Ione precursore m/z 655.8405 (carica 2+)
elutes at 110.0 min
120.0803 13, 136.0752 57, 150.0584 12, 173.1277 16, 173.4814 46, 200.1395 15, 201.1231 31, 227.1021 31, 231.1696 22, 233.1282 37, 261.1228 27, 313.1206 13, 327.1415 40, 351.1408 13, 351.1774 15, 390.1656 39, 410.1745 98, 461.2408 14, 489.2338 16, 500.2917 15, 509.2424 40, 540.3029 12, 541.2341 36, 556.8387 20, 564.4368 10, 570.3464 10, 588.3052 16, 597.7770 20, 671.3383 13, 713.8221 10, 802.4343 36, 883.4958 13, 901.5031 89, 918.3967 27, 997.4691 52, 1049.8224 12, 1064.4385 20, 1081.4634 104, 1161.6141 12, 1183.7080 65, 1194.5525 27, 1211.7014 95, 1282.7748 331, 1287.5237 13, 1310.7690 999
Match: SLLPEYVVPYM
Confidence: near certain, 99%
Close rivals: -
PTMs: none
Elemental formula: C63H95N11O17S
Theoretical neutral mass: 1309.6628 Da
Mass error: +2.8 ppm
Backbone bonds with an ion: 7 of 10
Organism: Homo sapiens
Measured neutral mass: 1309.666 Da
Order not fixed by the main ion series: S1-L2, P4-E5, Y6-V7
Annotation:
120.0803 13 ?, 136.0752 57 imm(Y), 150.0584 12 y_1, 173.1277 16 a_2, 173.4814 46 ?, 200.1395 15 ?, 201.1231 31 b_2, 227.1021 31 ?, 231.1696 22 ?, 233.1282 37 ?, 261.1228 27 ?, 313.1206 13 y_2, 327.1415 40 ?, 351.1408 13 ?, 351.1774 15 ?, 390.1656 39 ?, 410.1745 98 y_3, 461.2408 14 ?, 489.2338 16 ?, 500.2917 15 ?, 509.2424 40 y_4, 540.3029 12 b_5, 541.2341 36 ?, 556.8387 20 ?, 564.4368 10 ?, 570.3464 10 ?, 588.3052 16 ?, 597.7770 20 ?, 671.3383 13 ?, 713.8221 10 ?, 802.4343 36 b_7, 883.4958 13 b_8-H2O, 901.5031 89 b_8, 918.3967 27 ?, 997.4691 52 y_8, 1049.8224 12 ?, 1064.4385 20 ?, 1081.4634 104 ?, 1161.6141 12 b_10, 1183.7080 65 ?, 1194.5525 27 ?, 1211.7014 95 ?, 1282.7748 331 ?, 1287.5237 13 ?, 1310.7690 999 ?

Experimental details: The biological material was derived from Homo sapiens. Recorded for this sample: run type: fraction series; strain: SK-N-MC expressing HLA-A*02:01; material: cells; health: Ewing sarcoma; treatment: untreated; extract: HLA class I peptides (bb7.2 immunoprecipitation); fraction: 1. Digestion protocol: none (no protease). Acquired on Orbitrap Fusion.